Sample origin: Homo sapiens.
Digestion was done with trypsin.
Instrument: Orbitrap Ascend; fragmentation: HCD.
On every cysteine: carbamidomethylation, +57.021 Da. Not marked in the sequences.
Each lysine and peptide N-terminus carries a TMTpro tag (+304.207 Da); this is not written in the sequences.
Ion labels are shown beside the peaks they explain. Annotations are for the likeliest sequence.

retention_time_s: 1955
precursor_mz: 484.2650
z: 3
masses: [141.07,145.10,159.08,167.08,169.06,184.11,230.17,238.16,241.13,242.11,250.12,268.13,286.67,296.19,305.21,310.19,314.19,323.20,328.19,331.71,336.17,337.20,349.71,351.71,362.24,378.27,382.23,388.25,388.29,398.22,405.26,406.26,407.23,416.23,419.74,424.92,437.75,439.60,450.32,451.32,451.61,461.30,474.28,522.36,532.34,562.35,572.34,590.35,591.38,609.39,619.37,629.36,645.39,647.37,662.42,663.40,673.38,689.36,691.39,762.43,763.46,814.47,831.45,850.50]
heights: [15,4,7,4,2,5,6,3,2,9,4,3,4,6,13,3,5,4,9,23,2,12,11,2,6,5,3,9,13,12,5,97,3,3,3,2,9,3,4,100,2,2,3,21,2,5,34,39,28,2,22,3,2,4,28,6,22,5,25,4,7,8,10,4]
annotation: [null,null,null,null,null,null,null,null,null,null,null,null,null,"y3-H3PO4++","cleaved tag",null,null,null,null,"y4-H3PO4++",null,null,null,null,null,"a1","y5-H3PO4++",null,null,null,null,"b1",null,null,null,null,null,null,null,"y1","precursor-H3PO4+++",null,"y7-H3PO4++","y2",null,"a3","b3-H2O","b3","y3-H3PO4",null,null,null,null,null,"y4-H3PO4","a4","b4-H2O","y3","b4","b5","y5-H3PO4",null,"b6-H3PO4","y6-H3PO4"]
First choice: TPSTAS[Phospho]AK, high, 99%
Mods: phosphorylation on S6
Molecular formula: C47[13C]14H106N11[15N]4O22P
Mass error: +0.4 ppm
Matched intensity: 68%
Bond coverage: 6 of 7
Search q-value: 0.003
Protein match: Pecanex-like protein 3 (PCNX3, Q9H6A9)
Residues: 491-498
Taxon: Homo sapiens
Observed mass: 1449.773 Da
Order not shown by the fragments: P2-S3